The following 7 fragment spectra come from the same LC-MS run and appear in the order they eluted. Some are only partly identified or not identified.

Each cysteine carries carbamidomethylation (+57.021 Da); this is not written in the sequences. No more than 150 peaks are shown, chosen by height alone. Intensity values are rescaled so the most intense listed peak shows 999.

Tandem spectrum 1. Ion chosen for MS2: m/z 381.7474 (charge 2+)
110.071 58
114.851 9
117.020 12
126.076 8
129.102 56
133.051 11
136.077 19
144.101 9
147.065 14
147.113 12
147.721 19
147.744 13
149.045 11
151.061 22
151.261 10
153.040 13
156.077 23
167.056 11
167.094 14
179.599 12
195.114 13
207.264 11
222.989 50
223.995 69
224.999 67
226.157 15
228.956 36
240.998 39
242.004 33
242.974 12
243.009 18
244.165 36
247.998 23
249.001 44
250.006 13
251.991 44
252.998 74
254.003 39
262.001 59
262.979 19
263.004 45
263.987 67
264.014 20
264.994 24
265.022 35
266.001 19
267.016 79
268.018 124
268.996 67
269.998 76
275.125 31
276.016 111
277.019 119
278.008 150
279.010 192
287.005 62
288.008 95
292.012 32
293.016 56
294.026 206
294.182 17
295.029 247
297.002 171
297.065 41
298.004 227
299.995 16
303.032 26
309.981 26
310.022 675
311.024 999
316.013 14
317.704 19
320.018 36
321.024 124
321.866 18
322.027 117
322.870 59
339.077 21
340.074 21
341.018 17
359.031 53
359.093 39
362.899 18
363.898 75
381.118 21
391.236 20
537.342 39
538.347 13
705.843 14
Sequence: KPPPVPK
Match confidence: good, 85%
Also possible: none found
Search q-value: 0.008
Ion assignments:
129.102 → y1-18
537.342 → y5
244.165 → y2
317.704 → y6^2
226.157 → b2
538.347 → y5+i
147.113 → y1

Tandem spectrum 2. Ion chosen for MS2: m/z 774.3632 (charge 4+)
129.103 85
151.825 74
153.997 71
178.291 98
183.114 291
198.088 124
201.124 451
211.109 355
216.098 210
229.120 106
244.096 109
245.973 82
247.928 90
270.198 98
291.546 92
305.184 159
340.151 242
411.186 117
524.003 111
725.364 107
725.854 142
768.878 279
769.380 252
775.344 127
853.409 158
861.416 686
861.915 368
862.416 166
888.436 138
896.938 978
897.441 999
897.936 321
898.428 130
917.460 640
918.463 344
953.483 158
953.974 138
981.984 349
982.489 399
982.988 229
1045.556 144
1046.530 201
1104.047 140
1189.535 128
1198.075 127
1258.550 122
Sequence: EVEAGSQSTNEGIAGQSSSTEKPKEEESAK
Match confidence: good, 90%
Also possible: none found
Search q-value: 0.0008
Ion assignments:
897.441 → y17^2+i
896.938 → y17^2
861.416 → y16^2
917.460 → y8
201.124 → a2
982.489 → y19^2+i
861.915 → y16^2+i
211.109 → b2-18
981.984 → y19^2
918.463 → y8+i
897.936 → y17^2+2i
768.878 → y14^2
769.380 → y14^2+i
340.151 → b3-18
982.988 → y19^2+2i
216.098 → int SQ
862.416 → y16^2+2i
305.184 → y3
953.483 → y18^2
1045.556 → y9
198.088 → int SQ-18
411.186 → b4-18
244.096 → int NE
725.364 → y13^2
229.120 → b2
129.103 → y1-18

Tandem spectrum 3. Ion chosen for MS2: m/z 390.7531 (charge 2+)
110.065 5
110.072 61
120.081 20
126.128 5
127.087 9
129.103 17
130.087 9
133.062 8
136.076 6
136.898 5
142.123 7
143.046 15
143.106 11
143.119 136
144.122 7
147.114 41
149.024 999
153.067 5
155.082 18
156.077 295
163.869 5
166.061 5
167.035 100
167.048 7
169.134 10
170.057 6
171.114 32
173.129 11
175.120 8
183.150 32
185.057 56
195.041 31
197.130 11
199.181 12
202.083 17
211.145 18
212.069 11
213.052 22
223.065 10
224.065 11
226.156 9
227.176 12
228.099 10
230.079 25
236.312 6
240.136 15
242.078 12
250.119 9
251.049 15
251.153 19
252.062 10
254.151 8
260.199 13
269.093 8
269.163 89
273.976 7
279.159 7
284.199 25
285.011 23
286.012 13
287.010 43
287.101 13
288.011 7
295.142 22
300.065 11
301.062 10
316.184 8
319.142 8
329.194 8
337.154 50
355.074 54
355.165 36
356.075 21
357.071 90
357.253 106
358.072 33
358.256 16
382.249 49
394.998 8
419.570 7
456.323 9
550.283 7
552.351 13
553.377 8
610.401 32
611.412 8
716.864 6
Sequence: GLGPVPIK
Match confidence: good, 90%
Also possible: none found
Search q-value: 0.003
Ion assignments:
143.119 → a2
357.253 → y3
147.114 → y1
610.401 → y6
171.114 → b2
129.103 → y1-18
358.256 → y3+i
260.199 → y2
130.087 → y1-17
456.323 → y4
553.377 → y5
144.122 → a2+i

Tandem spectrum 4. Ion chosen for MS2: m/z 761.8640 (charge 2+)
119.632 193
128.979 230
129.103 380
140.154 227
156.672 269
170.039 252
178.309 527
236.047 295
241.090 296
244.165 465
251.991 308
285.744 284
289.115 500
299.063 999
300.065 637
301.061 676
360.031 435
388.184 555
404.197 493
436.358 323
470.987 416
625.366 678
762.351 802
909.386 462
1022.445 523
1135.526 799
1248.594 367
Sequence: SSNVLLDDQFCPK
Match confidence: firm, 99%
Also possible: none found
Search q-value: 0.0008
Ion assignments:
1135.526 → y9
388.184 → b4
1022.445 → y8
289.115 → b3
404.197 → y3
244.165 → y2
909.386 → y7
129.103 → y1-18

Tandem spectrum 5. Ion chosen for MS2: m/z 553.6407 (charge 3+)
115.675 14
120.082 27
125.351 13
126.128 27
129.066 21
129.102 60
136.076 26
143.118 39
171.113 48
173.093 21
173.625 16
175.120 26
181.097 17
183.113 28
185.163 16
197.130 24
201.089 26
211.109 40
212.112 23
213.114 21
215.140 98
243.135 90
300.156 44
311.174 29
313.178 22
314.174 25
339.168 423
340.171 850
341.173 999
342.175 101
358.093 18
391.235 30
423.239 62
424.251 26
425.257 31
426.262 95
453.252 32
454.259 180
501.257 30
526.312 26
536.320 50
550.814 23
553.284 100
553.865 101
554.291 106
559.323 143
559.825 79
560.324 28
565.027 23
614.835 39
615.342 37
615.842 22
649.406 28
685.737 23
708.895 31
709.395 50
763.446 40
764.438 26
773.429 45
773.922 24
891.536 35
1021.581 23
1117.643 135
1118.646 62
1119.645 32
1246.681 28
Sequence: IEAVEPEKNLITFR
Match confidence: firm, 99%
Also possible: none found
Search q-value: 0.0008
Ion assignments:
559.323 → y9^2
1117.643 → y9
215.140 → a2
243.135 → b2
559.825 → y9^2+i
423.239 → y3
1118.646 → y9+i
709.395 → y12^2+i
536.320 → y4
773.429 → y13^2
300.156 → int EAV
763.446 → y6
614.835 → y10-18^2
615.342 → y10-18^2+i
891.536 → y7
1119.645 → y9+2i
708.895 → y12^2
560.324 → y9^2+2i
649.406 → y5
1246.681 → y10
120.082 → F immonium
175.120 → y1
314.174 → b3
550.814 → y9-17^2
615.842 → y10-18^2+2i

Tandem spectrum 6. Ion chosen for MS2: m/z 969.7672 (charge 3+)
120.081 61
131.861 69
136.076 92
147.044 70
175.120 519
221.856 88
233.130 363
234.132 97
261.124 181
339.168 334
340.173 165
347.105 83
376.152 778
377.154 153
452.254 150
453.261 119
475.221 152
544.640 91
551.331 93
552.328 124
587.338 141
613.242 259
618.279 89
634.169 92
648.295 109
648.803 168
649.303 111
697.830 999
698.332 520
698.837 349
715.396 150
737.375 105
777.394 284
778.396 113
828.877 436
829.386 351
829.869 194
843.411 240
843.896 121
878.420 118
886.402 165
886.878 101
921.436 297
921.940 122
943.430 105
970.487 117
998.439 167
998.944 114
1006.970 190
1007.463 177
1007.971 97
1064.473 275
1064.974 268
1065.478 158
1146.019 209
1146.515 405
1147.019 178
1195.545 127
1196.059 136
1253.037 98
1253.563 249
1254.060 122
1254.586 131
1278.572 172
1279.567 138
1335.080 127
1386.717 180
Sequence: AAPYDVYDQLDFDVPVGTRGDCYDR
Match confidence: good, 90%
Also possible: none found
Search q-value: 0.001
Ion assignments:
697.830 → y12^2
376.152 → int PYD
698.332 → y12^2+i
175.120 → y1
828.877 → y14^2
1146.515 → y19^2+i
698.837 → y12^2+2i
1064.473 → y18^2
1064.974 → y18^2+i
613.242 → y4
1146.019 → y19^2
1006.970 → y17^2
1147.019 → y19^2+2i
1007.463 → y17^2+i
1278.572 → y11-17
648.803 → y11^2+i
998.439 → y17-17^2
886.402 → y15^2
1065.478 → y18^2+2i
377.154 → int PYD+i
475.221 → int PYDV
1279.567 → y11-17+i
1195.545 → y20^2
998.944 → y17-17^2+i
649.303 → y11^2+2i
648.295 → y11^2
1007.971 → y17^2+2i
136.076 → Y immonium
120.081 → F immonium

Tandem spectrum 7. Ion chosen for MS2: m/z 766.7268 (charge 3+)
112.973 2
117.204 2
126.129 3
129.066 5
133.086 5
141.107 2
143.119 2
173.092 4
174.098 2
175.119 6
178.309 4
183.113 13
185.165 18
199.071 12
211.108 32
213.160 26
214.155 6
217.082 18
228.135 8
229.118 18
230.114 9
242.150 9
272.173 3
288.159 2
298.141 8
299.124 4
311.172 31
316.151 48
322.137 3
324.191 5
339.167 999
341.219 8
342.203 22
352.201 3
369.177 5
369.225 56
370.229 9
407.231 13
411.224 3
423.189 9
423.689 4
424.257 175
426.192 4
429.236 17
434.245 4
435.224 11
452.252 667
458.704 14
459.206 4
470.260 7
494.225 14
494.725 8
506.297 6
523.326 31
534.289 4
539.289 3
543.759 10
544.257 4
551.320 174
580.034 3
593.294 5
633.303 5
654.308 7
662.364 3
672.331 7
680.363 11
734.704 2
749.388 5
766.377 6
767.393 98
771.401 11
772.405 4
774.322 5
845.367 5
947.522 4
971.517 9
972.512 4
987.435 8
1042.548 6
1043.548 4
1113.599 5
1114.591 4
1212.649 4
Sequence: TQAESDAAAAAVVAATVVSTDPPR
Match confidence: tentative, 60%
Also possible: none found
Ion assignments:
369.225 → y3
771.401 → y7
370.229 → y3+i
971.517 → y9
230.114 → b2
987.435 → b11
672.331 → y6
654.308 → y6-18
1042.548 → y10
175.119 → y1
774.322 → b8
845.367 → b9
1113.599 → y11
1212.649 → y12
1043.548 → y10+i
772.405 → y7+i
272.173 → y2
352.201 → y3-17

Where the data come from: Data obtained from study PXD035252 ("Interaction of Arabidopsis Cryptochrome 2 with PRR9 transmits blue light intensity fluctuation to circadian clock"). Species: Arabidopsis thaliana. Two-week-old PRR9:PRR9-GFP seedlings, 5 h blue light; GFP-Trap immunoprecipitation, on-bead trypsin digestion; 20 cm EASY-Spray C18 nanoLC, 75 min gradient; Orbitrap Fusion Lumos DDA with HCD; Proteome Discoverer 2.4 with phosphorylation as variable modification. Conditions of this sample: genotype: PRR9:PRR9-GFP transgenic; material: seedlings; treatment: blue light 40 µmol m-2 s-1; time: 5 h blue light from ZT0 (ZT5); medium: MS medium with 3% sucrose; extract: GFP-Trap immunoprecipitation of PRR9-GFP, on-bead trypsin digest. Enzymatic digestion was performed using trypsin. MS2 spectra: HCD, acquired on Orbitrap Fusion Lumos.